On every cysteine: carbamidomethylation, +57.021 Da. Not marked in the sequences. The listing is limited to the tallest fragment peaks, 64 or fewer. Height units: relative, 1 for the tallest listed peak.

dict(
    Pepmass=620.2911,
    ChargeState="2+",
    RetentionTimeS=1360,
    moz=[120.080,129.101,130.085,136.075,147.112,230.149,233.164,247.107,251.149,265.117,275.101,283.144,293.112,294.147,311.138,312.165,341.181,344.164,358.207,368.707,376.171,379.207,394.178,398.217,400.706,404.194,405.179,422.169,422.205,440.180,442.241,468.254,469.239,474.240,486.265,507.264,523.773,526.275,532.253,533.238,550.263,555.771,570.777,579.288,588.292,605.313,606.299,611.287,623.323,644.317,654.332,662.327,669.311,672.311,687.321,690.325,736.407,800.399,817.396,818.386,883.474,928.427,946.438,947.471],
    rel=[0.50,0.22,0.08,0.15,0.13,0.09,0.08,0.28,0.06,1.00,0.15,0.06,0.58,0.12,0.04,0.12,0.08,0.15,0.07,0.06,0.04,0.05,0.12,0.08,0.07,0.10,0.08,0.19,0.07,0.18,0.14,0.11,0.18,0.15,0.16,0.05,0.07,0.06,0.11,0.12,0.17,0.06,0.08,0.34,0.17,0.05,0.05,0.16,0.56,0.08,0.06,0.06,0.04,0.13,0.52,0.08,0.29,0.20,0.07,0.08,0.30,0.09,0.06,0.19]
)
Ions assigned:
147.11 y1
294.15 y2
422.21 y3
550.26 y4
687.32 y5
344.16 y5++
800.40 y6
400.71 y6++
947.47 y7
474.24 y7++
555.77 y8++
293.11 b2
440.18 b3
690.33 b5
818.39 b6
946.44 b7
129.10 y1-H2O
130.09 y1-NH3
230.15 y2-CH4SO
358.21 y3-CH4SO
404.19 y3-H2O
405.18 y3-NH3
486.27 y4-CH4SO
532.25 y4-H2O
533.24 y4-NH3
623.32 y5-CH4SO
312.17 y5-CH4SO++
736.41 y6-CH4SO
368.71 y6-CH4SO++
883.47 y7-CH4SO
442.24 y7-CH4SO++
523.77 y8-CH4SO++
275.10 b2-H2O
422.17 b3-H2O
672.31 b5-H2O
928.43 b7-H2O
265.12 a2
662.33 a5
588.29 prec-CH4SO++
611.29 prec-H2O++
251.15 internal LH
283.14 internal YF-CO
311.14 internal YF
379.21 internal LHQ
394.18 internal HQQ
398.22 internal FLH
507.26 internal LHQQ
526.28 internal FLHQ
120.08 F immonium
136.08 Y immonium
Candidate: EYFLHQQM(ox)K (confidence 99%)
Precursor mass error: -6.2 ppm; Matched intensity: 84%; Cleavages seen: 8 of 8; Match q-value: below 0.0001; From protein: Lon protease (lon, A5FG89); Protein's organism: Flavobacterium johnsoniae; Observed mass: 1238.568 Da

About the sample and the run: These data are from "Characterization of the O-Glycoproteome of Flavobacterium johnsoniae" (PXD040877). Sample source (organism): Flavobacterium johnsoniae UW101. The sample: strain: UW101; material: soluble fraction; extract: SDS-PAGE gel bands, trypsin digest. Peptides were generated by digestion with trypsin. MS/MS acquired on Orbitrap Fusion Lumos.